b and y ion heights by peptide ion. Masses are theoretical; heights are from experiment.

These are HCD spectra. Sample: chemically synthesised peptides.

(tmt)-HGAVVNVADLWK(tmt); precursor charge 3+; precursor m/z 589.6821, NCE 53
184.118(110) <b1++>
212.629(190) <b2++>
248.147(240) <b3++>
297.682(130) <b4++>
347.216(20) <b5++>
367.229(220) <b1>
376.276(420) <y1>
404.237(20) <b6++>
424.251(380) <b2>
495.288(999) <b3>
562.355(170) <y2>
594.356(480) <b4>
675.439(30) <y3>
693.424(90) <b5>
790.466(10) <y4>
807.467(80) <b6>

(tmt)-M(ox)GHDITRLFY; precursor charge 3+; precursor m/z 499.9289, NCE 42
182.081(260) <y1>
286.147(210) <b3++>
329.150(140) <y2>
343.660(400) <b4++>
377.206(190) <b1>
400.202(20) <b5++>
434.227(320) <b2>
442.234(50) <y3>
450.726(30) <b6++>
528.777(60) <b7++>
532.780(40) <y8++>
561.291(20) <y9++>
598.335(180) <y4>
686.313(90) <b4>
699.382(999) <y5>
812.466(829) <y6>
900.445(20) <b6>
927.493(829) <y7>

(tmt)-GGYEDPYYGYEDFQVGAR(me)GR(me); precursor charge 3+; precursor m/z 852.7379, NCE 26
189.135(20) <y1>
246.156(30) <y2>
272.669(20) <y5++>
287.192(10) <b1>
344.213(10) <b2>
386.233(20) <y7++>
459.767(500) <y8++>
507.276(10) <b3>
517.281(80) <y9++>
544.331(10) <y5>
636.319(40) <b4>
691.844(20) <y12++>
751.346(719) <b5>
773.376(10) <y13++>
848.399(20) <b6>
903.434(999) <y15++>
918.527(10) <y8>
960.947(20) <y16++>
1011.462(60) <b7>
1135.511(10) <y19++>
1184.540(10) <b19++>
1231.547(20) <b9>
1523.653(10) <b11>
1638.680(50) <b12>